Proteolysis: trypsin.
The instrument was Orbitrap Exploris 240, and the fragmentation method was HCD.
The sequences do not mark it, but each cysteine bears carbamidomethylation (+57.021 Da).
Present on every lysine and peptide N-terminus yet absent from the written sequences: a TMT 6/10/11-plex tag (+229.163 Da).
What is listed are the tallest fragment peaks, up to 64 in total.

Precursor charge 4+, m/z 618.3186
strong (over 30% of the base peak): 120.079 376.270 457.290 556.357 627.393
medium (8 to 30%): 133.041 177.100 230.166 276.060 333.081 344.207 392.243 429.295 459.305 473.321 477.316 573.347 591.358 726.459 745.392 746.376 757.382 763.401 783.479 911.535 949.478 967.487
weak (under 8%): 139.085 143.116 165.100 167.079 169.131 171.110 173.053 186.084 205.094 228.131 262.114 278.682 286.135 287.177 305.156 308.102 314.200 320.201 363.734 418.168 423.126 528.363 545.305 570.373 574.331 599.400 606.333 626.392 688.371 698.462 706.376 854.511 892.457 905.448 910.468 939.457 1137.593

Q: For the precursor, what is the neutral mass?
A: A neutral mass of 2469.245 Da follows from (m/z − 1.00728) × 4.

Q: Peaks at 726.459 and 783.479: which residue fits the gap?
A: A residue mass of 57.021, that of glycine (G), matches the observed gap of 57.020.

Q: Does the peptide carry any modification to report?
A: No modification to report.

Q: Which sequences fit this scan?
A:
1. NIVAVGAGFCDGLGFGDNTK	confident

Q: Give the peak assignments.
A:
120.079	imm(F)
133.041	imm(C(cam))
143.116	internal-VA-28
171.110	internal-VA
173.053	internal-DG
177.100	internal-GF-28
186.084	internal-GAG
205.094	internal-GF
228.131	internal-AVG
230.166	intact tag
262.114	internal-GFG
276.060	internal-CD
286.135	internal-DGL
287.177	y3-18^2
308.102	internal-FC
333.081	internal-CDG
344.207	b1
376.270	y1
423.126	internal-FCD
429.295	a2
457.290	b2
459.305	y2-18
477.316	y2
528.363	a3
556.357	b3
573.347	y3-18
574.331	y3-17
591.358	y3
599.400	a4
627.393	b4
688.371	y4-18
698.462	a5
706.376	y4
726.459	b5
745.392	y5-18
746.376	y5-17
763.401	y5
783.479	b6
854.511	b7
892.457	y6-18
910.468	y6
911.535	b8
949.478	y7-18
967.487	y7
1137.593	y9

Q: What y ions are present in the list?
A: y1, y2, y3, y4, y5, y6, y7 and y9.

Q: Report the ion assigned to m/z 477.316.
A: The ion y2 gives the peak at m/z 477.316; it corresponds to the last 2 residues (TK), charge 1+.

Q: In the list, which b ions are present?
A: b1, b2, b3, b4, b5, b6, b7 and b8.

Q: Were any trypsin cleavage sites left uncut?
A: It has none.